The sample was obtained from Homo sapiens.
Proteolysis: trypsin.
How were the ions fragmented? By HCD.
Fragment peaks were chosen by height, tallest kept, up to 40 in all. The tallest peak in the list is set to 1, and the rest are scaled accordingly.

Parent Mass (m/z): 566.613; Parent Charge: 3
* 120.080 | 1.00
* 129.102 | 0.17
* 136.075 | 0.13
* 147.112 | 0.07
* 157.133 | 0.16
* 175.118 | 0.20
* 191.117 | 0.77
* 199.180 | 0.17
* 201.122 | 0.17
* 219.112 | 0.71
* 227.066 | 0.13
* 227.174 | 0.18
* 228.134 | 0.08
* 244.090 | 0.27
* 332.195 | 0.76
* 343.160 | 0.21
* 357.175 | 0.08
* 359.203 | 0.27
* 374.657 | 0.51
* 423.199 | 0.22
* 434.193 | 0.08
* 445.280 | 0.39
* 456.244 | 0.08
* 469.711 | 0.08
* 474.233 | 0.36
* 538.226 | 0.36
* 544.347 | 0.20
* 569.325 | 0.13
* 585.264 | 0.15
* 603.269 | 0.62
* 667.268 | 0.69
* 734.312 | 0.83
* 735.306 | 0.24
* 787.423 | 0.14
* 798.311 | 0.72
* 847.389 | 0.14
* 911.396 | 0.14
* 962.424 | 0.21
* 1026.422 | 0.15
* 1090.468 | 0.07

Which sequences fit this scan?
AFLLVQDIMEDTM[Oxidation]R (almost certain)

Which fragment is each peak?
{"F immonium": 120.080, "y1": 175.118, "a2": 191.117, "int LL-CO": 199.180, "b2": 219.112, "int LL": 227.174, "int VQ": 228.134, "int QD": 244.090, "b3": 332.195, "int VQD": 343.160, "int QDI": 357.175, "y3-CH4SO": 359.203, "y3": 423.199, "b4": 445.280, "int LVQD": 456.244, "y4": 538.226, "b5": 544.347, "y5-CH4SO": 603.269, "y5": 667.268, "y6-CH4SO": 734.312, "b7": 787.423, "y6": 798.311, "y7-CH4SO": 847.389, "y7": 911.396, "y8-CH4SO": 962.424, "y8": 1026.422}

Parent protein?
Macrophage colony-stimulating factor 1 (CSF1, P09603), residues 85 to 98.

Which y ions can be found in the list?
y1, y3, y4, y5, y6, y7 and y8.

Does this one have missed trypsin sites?
No missed sites.